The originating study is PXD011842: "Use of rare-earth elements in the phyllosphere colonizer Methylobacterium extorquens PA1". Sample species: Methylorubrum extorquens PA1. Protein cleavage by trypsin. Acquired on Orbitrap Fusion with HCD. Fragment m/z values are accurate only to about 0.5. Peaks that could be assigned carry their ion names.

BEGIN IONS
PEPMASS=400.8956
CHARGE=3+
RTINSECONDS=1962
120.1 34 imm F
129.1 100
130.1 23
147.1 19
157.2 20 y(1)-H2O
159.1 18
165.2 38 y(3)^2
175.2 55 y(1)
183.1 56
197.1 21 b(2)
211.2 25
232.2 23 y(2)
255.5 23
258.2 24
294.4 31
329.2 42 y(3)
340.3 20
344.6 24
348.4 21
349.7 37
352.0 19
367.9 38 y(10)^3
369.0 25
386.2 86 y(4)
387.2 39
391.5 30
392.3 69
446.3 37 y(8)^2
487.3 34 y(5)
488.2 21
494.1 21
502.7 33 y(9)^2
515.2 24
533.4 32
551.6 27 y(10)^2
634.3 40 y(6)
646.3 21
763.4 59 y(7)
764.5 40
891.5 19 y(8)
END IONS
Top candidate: VPLKEFTGPGR
Conf.: confident, 99%
Chemical formula: C55H89N15O15 | Theoretical neutral mass: 1199.6663 Da | Backbone bonds with an ion: 10 of 10 | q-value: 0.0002 | Protein: 30S ribosomal protein S1 (rpsA, A0A1S1P200) | Taxon: Methylorubrum extorquens | Measured neutral mass: 1199.665 Da